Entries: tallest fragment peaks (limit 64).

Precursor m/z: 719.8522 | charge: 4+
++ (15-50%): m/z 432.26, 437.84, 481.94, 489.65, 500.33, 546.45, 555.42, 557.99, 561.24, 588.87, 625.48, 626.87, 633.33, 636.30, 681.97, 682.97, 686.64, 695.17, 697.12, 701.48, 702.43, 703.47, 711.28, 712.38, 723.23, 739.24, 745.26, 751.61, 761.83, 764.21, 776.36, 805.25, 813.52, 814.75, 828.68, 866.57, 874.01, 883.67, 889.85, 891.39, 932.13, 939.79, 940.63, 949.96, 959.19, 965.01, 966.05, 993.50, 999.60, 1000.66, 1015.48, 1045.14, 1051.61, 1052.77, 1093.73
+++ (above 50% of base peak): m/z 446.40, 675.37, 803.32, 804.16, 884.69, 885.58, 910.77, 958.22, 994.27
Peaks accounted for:
432.26 → y3
561.24 → y4
675.37 → y5
999.60 → y8
625.48 → y10++
681.97 → y11++
803.32 → y13++
884.69 → y14++
958.22 → y15++
993.50 → y16++
910.77 → y22+++
776.36 → b6
891.39 → b7
446.40 → b7++
481.94 → b8++
555.42 → b9++
701.48 → b11++
939.79 → b15++
1045.14 → b17++
1000.66 → y8 isotope
Matches:
1. FN[Deamidated]KEQQN[Deamidated]AFYEILHLPNLNEEQR, 0.40
2. FNKEQ[Deamidated]QN[Deamidated]AFYEILHLPNLNEEQR, 0.20
3. FNKEQQ[Deamidated]N[Deamidated]AFYEILHLPNLNEEQR, 0.15
4. FN[Deamidated]KEQ[Deamidated]QNAFYEILHLPNLNEEQR, 0.05
5. another sequence or form, 0.20
Source protein: Immunoglobulin G-binding protein A (spa, P38507)
Position in protein: 216-238
Organism: Staphylococcus aureus
Observed mass: 2875.380 Da

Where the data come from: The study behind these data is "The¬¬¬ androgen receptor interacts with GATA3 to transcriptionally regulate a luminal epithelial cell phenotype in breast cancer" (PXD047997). Taxonomy: Homo sapiens. Recorded for this sample: material: breast cancer cell line chromatin; extract: chromatin immunoprecipitation (RIME). Proteins were proteolysed with trypsin. Instrument: LTQ Orbitrap Velos; fragmentation: CID. Fragment masses are of low resolution, good to about 0.5 m/z.